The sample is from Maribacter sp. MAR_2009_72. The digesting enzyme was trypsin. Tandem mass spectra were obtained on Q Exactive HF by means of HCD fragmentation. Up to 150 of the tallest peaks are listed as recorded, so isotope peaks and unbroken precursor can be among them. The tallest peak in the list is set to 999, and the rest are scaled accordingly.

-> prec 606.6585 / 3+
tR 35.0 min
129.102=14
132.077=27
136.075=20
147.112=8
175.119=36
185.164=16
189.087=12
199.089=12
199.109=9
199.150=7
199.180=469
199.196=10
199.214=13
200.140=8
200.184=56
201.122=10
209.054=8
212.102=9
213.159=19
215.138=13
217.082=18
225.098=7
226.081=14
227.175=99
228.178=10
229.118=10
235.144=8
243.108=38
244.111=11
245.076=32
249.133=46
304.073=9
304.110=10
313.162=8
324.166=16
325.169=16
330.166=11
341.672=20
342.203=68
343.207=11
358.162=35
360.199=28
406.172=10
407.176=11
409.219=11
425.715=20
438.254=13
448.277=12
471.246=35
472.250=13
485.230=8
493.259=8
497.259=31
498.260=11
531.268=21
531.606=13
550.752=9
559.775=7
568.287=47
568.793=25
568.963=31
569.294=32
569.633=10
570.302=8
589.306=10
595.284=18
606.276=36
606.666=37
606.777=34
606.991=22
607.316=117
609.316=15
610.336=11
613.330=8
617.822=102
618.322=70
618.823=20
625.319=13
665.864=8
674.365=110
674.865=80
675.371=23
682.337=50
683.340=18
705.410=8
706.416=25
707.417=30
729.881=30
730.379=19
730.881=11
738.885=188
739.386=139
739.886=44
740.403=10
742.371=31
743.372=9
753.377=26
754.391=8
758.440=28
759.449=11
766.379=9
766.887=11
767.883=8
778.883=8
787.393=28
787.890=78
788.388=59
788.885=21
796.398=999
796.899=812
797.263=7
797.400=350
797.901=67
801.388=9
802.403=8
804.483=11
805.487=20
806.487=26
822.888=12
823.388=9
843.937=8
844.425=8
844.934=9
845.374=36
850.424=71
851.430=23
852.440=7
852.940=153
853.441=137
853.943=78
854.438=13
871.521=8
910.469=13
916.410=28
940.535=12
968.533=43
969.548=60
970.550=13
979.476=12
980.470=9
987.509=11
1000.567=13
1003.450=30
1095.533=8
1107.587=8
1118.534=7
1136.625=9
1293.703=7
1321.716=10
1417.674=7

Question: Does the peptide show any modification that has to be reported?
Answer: No modification to report.

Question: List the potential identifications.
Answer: LIDEIVREPAGGAHANR (prob. 99%)

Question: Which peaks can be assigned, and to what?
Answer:
175.119,y1+
360.199,y3+
497.259,y4+
249.133,y4++
568.287,y5+
625.319,y6+
313.162,y6++
682.337,y7+
341.672,y7++
753.377,y8+
850.424,y9+
425.715,y9++
979.476,y10+
617.822,y12++
674.365,y13++
738.885,y14++
796.398,y15++
531.268,y15+++
852.940,y16++
568.963,y16+++
227.175,b2+
342.203,b3+
471.246,b4+
968.533,b8+
1136.625,b10+
1321.716,b13+
729.881,b14++
1118.534,y11-NH3+
559.775,y11-NH3++
609.316,y12-NH3++
787.393,y15-H2O++
787.890,y15-NH3++
843.937,y16-H2O++
844.425,y16-NH3++
199.180,a2+
185.164,int(IV-CO)
201.122,int(ID-CO)
213.159,int(IV)
217.082,int(DE-CO)
229.118,int(ID)
245.076,int(DE)
358.162,int(IDE)
228.178,b2+ 13C
343.207,b3+ 13C
472.250,b4+ 13C
498.260,y4+ 13C
531.606,y15+++ 13C
569.294,y16+++ 13C
569.633,y16+++ 13C2
618.322,y12++ 13C
618.823,y12++ 13C2
674.865,y13++ 13C
675.371,y13++ 13C2
683.340,y7+ 13C
730.379,b14++ 13C
730.881,b14++ 13C2
739.386,y14++ 13C
739.886,y14++ 13C2
788.388,y15-NH3++ 13C
788.885,y15-NH3++ 13C2
796.899,y15++ 13C
797.400,y15++ 13C2
797.901,y15++ 13C3
844.934,y16-NH3++ 13C
851.430,y9+ 13C
852.440,y9+ 13C2
853.441,y16++ 13C
853.943,y16++ 13C2
854.438,y16++ 13C3